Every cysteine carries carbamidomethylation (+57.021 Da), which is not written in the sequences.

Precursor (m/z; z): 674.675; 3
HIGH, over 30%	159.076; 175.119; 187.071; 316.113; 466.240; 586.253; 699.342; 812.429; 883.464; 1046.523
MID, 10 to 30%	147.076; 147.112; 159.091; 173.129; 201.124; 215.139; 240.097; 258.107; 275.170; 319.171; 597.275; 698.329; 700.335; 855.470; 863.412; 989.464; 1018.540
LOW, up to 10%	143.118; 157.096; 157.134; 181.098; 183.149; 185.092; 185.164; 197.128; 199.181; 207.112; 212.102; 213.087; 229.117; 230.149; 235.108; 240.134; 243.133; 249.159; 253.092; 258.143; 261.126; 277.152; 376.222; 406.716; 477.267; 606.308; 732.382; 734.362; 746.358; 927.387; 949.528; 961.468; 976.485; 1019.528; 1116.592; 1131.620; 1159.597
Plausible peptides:
1. NERADLIAYLEQETTKQ 99%
Modified residues: none; Calculated monoisotopic mass: 2021.0065 Da; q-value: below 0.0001; Taxon: Dreissena polymorpha; Precursor neutral mass: 2021.003 Da; Residues whose order the peaks leave open: N1-D5
Explained peaks: 147.076: y1+, 258.143: y2-NH3+, 275.170: y2+, 376.222: y3+, 406.716: b7++, 477.267: y4+, 586.253: b5+, 606.308: y5+, 699.342: b6+, 700.335: b12-NH3++, 734.362: y6+, 812.429: b7+, 855.470: a8+, 863.412: y7+, 883.464: b8+, 976.485: y8+, 1046.523: b9+, 1131.620: a10+, 1159.597: b10+

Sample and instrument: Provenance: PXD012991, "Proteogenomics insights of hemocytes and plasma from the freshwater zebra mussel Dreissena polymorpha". organism=Dreissena polymorpha. Proteogenomic study of zebra mussel hemolymph combining RNA-seq-derived protein databases with shotgun proteomics to discover immune proteins in hemocytes and plasma. Four hemolymph-derived protein samples were analysed. Peptides were produced with trypsin as the protease. Instrument = Q Exactive.